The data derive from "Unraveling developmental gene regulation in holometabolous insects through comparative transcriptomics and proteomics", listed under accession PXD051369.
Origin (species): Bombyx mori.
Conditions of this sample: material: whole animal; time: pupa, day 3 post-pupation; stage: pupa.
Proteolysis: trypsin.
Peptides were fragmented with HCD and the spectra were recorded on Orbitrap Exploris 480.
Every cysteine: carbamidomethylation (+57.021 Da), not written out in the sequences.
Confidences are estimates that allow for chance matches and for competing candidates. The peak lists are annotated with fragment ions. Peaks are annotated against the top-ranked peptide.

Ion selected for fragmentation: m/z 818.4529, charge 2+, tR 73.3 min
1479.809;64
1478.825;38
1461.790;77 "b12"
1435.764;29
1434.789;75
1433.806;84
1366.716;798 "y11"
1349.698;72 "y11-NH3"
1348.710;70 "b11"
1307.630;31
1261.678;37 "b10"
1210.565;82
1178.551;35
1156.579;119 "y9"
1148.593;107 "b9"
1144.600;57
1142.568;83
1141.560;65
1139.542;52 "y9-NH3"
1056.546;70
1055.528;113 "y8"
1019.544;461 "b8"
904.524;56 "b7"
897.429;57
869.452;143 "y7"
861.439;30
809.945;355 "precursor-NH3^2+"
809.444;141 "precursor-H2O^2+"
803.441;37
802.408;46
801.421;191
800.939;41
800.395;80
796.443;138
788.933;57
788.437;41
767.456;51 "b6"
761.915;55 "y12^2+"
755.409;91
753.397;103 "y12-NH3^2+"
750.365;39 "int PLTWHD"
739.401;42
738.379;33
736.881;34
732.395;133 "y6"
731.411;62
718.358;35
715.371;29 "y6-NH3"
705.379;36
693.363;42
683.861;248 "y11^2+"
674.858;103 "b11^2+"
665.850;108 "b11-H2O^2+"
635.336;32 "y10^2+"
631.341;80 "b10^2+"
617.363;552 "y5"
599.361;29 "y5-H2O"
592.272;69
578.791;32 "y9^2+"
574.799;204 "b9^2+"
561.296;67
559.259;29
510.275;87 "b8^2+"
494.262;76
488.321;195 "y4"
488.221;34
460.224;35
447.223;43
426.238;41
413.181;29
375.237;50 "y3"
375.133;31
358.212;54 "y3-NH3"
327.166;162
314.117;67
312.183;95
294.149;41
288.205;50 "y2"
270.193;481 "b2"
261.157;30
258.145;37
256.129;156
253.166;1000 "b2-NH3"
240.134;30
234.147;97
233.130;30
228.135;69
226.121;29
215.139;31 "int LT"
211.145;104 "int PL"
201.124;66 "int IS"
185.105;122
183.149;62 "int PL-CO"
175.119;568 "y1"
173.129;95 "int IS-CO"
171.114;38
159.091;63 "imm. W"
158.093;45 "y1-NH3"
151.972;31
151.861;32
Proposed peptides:
* IRPLTWHDEISLR - 0.99
PTMs: none; Share of listed intensity explained: 69%; Bonds covered: 12 of 12; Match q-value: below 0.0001; Taxon: Bombyx mori; Observed mass: 1634.891 Da; Order not fixed by the main ion series: none